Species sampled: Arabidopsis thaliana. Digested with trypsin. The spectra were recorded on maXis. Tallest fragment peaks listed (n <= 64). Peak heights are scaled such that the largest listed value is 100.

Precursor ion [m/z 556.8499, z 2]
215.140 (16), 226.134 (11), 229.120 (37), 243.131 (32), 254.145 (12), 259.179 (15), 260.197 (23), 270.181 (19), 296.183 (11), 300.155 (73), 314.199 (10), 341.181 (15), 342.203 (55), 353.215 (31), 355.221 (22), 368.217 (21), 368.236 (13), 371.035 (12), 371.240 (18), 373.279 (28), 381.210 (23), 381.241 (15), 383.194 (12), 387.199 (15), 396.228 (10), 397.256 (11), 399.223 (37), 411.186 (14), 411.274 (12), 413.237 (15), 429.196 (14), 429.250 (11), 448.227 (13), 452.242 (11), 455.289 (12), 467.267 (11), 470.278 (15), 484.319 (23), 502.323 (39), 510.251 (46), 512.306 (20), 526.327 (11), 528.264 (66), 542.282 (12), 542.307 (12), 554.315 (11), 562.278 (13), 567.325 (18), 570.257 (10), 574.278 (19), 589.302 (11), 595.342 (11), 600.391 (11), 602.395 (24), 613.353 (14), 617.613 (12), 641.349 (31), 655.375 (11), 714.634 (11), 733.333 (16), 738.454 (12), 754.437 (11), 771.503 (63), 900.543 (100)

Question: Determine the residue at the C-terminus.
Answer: Lysine, K.

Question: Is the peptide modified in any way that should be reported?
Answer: No reportable modification.

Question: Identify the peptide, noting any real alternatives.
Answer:
* VLEGLVELLK | 0.99

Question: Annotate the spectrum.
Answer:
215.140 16 none
226.134 11 none
229.120 37 none
243.131 32 none
254.145 12 none
259.179 15 none
260.197 23 y2
270.181 19 int GLV
296.183 11 none
300.155 73 int LEG
314.199 10 none
341.181 15 none
342.203 55 b3
353.215 31 none
355.221 22 none
368.217 21 none
368.236 13 none
371.035 12 none
371.240 18 none
373.279 28 y3
381.210 23 b4-H2O
381.241 15 none
383.194 12 none
387.199 15 none
396.228 10 none
397.256 11 none
399.223 37 b4
411.186 14 none
411.274 12 none
413.237 15 int LEGL
429.196 14 none
429.250 11 none
448.227 13 none
452.242 11 none
455.289 12 int LVEL
467.267 11 none
470.278 15 none
484.319 23 y4-H2O
502.323 39 y4
510.251 46 none
512.306 20 b5
526.327 11 none
528.264 66 none
542.282 12 none
542.307 12 none
554.315 11 none
562.278 13 none
567.325 18 none
570.257 10 none
574.278 19 none
589.302 11 none
595.342 11 none
600.391 11 none
602.395 24 none
613.353 14 none
617.613 12 none
641.349 31 none
655.375 11 none
714.634 11 none
733.333 16 none
738.454 12 none
754.437 11 none
771.503 63 y7
900.543 100 y8

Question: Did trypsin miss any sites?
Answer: There are none.

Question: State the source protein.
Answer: Protein HYPER-SENSITIVITY-RELATED 4 (HSR4, Q8VZG2), residues 548 to 557; the same sequence is also encoded elsewhere (other genes: 3).

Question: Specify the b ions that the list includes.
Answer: b3, b4 and b5.